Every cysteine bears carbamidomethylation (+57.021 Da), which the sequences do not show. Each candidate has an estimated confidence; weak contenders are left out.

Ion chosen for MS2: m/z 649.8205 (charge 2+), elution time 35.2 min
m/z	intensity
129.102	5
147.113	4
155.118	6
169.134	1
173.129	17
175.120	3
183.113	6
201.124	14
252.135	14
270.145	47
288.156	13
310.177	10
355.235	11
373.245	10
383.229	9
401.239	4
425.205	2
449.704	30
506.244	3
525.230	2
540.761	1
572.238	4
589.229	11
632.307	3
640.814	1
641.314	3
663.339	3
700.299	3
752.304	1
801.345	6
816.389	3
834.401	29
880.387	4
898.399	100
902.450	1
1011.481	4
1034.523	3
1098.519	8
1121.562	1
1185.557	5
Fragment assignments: [(147.11, "y1 +K"), (310.18, "y2 +Y"), (425.21, "y3 +D"), (572.24, "y4 +M(+15.99)"), (700.30, "y5 +Q"), (801.35, "y6 +T"), (898.40, "y7 +P"), (449.70, "y7^2"), (1011.48, "y8 +L"), (506.24, "y8^2"), (1098.52, "y9 +S"), (1185.56, "y10 +S"), (201.12, "b2 +LS"), (288.16, "b3 +S"), (401.24, "b4 +L"), (129.10, "y1-18"), (834.40, "y7-64"), (880.39, "y7-18"), (1034.52, "y9-64"), (540.76, "y9-18^2"), (183.11, "b2-18"), (270.15, "b3-18"), (383.23, "b4-18"), (173.13, "a2"), (373.25, "a4"), (640.81, "prec-18^2"), (589.23, "int. PTQM(+15.99)D")]
Hits: {"LSSLPTQM(+15.99)DYK": "99%"}
PTMs: oxidation on M8
Precursor mass error: +3.1 ppm
Explained intensity: 87%
Cleavages seen: 10 of 10
Source protein: Signal peptidase complex subunit 1 (SPCS1, Q9Y6A9)
Position in protein: 72-82
Taxon: Homo sapiens
Observed mass: 1297.626 Da
Stretches of unproven order: none

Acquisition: Taxon: Homo sapiens. Tandem mass spectra were obtained by HCD.